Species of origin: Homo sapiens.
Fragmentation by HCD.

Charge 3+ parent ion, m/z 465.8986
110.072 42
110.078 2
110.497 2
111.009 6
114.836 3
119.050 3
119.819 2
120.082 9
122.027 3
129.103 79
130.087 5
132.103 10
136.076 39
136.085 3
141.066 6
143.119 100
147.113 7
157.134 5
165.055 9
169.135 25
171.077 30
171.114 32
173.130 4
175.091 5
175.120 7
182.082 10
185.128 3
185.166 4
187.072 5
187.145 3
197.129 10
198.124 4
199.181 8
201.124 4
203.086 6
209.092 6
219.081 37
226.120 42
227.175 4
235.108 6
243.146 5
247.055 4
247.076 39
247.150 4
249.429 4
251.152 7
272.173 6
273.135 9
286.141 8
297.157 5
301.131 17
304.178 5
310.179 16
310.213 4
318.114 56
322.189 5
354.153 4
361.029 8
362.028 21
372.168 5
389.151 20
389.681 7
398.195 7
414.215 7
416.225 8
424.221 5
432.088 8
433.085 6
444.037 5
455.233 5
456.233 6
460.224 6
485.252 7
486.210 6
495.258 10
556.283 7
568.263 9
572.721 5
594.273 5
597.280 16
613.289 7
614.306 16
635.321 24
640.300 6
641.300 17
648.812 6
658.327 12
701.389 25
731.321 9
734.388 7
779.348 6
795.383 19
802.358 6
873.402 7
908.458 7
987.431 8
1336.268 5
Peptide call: VADMALHYANKY
Certainty: near certain
PTMs: none; Calculated mass: 1394.6653 Da; Explained intensity: 40%; Backbone bonds with an ion: 10 of 11; Source protein: T-complex protein 1 subunit theta (CCT8, P50990)
Fragment ions:
* 110.072 = imm. H
* 136.076 = imm. Y
* 143.119 = a2
* 171.114 = b2
* 182.082 = y1
* 286.141 = b3
* 310.179 = y2
* 318.114 = internal-ADM
* 322.189 = internal-ALH
* 372.168 = internal-HYA
* 389.151 = internal-ADMA
* 389.681 = y6-NH3++
* 398.195 = y6++
* 414.215 = internal-LHY
* 424.221 = y3
* 460.224 = precursor-NH3+++
* 485.252 = internal-ALHY
* 486.210 = internal-HYAN
* 495.258 = y4
* 613.289 = y10++
* 640.300 = y11-NH3++
* 641.300 = y5-NH3
* 648.812 = y11++
* 658.327 = y5
* 795.383 = y6
* 908.458 = y7